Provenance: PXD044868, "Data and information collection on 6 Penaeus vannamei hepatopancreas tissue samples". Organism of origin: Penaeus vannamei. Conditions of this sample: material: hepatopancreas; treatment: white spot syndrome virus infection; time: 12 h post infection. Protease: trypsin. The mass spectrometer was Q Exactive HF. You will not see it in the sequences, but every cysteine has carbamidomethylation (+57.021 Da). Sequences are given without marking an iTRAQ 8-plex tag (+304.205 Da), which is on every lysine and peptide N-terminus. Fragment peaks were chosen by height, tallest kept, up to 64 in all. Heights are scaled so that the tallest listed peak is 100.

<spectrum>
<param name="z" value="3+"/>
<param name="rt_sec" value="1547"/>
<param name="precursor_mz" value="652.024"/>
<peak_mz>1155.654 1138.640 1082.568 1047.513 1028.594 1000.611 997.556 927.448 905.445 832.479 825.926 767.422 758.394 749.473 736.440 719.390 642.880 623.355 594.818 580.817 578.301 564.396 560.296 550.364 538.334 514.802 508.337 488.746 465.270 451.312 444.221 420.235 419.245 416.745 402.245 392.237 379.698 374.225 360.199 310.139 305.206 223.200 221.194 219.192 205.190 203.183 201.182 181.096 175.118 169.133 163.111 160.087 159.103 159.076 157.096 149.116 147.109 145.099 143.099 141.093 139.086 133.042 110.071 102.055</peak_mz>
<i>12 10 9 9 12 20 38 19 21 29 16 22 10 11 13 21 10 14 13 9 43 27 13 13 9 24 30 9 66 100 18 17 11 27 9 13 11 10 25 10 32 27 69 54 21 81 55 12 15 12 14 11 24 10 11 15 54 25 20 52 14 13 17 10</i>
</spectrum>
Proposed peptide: DGTPTEAAGTGQLK
Confidence in the match: confident
Alternative assignments: none in contention
PTMs: only the fixed ones
Formula: C69[13C]14H140N22[15N]2O29
Theoretical neutral mass: 1953.0628 Da
Bonds covered: 7 of 13
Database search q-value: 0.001
Measured neutral mass: 1953.050 Da
Order not shown by the fragments: G2-T3, P4-E6, G9-T10, G11-Q12
Peak identities: 451.312 y1+ +K, 564.396 y2+ +L, 749.473 y4+ +GQ, 420.235 b1+ +D, 578.301 b3+ +GT, 905.445 b6+ +PTE, 1047.513 b8+ +AA, 560.296 b3-H2O+, 758.394 b5-H2O+, 392.237 a1+, 102.055 E immonium, 305.206 tag ion